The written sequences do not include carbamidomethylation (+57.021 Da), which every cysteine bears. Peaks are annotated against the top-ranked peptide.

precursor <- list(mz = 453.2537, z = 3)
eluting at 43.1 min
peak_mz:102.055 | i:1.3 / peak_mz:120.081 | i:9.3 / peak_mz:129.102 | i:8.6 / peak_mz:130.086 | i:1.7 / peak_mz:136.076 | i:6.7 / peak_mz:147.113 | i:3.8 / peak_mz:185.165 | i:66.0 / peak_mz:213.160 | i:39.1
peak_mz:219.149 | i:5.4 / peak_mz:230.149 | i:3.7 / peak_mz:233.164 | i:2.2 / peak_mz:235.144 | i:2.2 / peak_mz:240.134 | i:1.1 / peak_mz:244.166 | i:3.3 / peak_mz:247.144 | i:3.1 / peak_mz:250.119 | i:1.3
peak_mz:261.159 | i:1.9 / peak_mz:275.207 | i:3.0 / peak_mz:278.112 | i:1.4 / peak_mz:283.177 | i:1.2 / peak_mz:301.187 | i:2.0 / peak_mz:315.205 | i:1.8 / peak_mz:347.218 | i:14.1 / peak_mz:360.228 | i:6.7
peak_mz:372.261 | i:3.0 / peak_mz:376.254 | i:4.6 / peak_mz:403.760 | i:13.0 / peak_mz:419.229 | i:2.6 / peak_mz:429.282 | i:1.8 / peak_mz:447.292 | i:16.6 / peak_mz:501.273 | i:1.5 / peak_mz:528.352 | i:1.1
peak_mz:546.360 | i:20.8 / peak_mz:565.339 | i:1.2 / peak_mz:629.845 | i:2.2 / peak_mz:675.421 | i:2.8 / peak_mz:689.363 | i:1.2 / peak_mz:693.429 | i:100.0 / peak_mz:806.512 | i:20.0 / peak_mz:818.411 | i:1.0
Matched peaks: 147.11 is y1; 244.17 is y2; 501.27 is y8++; 629.85 is y11++; 130.09 is y1-NH3; 240.13 is b3-H2O; 129.10 is a2; 230.15 is a3; 102.06 is imm E
Top candidate: VGTVLECQKVPK [90%]
Intensity explained: 7%
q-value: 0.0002
Source protein: Methionine--tRNA ligase (metG, A0A6N2TRH2)
Location: 586-597
Order not shown by the fragments: G2-V4, L5-V10
Likely co-fragmented peptide: VLFVATKK/2 at m/z 453.29, with 213.16 is b2; 275.21 is y2; 360.23 is b3; 376.25 is y3; 447.29 is y4; 546.36 is y5; 693.43 is y6; 806.51 is y7

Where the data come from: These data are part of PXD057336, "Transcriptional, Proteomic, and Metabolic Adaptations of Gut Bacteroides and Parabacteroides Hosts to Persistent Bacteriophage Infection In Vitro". Cleavage enzyme: trypsin. Instrument = Orbitrap Exploris 480; fragmentation = HCD.